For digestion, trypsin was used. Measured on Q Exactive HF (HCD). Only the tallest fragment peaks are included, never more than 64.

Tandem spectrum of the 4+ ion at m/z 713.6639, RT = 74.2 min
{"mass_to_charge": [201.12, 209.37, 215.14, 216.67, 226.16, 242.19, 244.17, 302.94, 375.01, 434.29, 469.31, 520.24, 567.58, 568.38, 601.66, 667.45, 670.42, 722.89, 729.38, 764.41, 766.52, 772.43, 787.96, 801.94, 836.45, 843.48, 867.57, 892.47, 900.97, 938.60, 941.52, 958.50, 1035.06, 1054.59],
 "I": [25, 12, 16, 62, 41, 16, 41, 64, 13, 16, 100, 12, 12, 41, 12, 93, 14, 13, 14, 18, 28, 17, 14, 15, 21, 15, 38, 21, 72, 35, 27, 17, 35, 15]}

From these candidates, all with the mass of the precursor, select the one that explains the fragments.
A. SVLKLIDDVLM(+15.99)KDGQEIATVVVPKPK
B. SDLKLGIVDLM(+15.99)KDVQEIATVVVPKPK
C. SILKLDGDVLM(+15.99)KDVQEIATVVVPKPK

Answer C: SILKLDGDVLM(+15.99)KDVQEIATVVVPKPK. The matched b and y ions number 11 for A, 13 for B and 15 for C.

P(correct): 99%
What each peak is: {"y4": 469.31, "y6": 667.45, "b16²⁺": 900.97, "y2-H2O": 226.16, "y2": 244.17, "y5": 568.38, "y8": 867.57, "y9": 938.60, "y7": 766.52, "b9": 941.52, "b2": 201.12, "b15²⁺": 836.45, "b14²⁺": 772.43, "y8²⁺": 434.29, "internal LK": 242.19, "y19-NH3²⁺": 1054.59, "b6": 670.42, "b13²⁺": 722.89}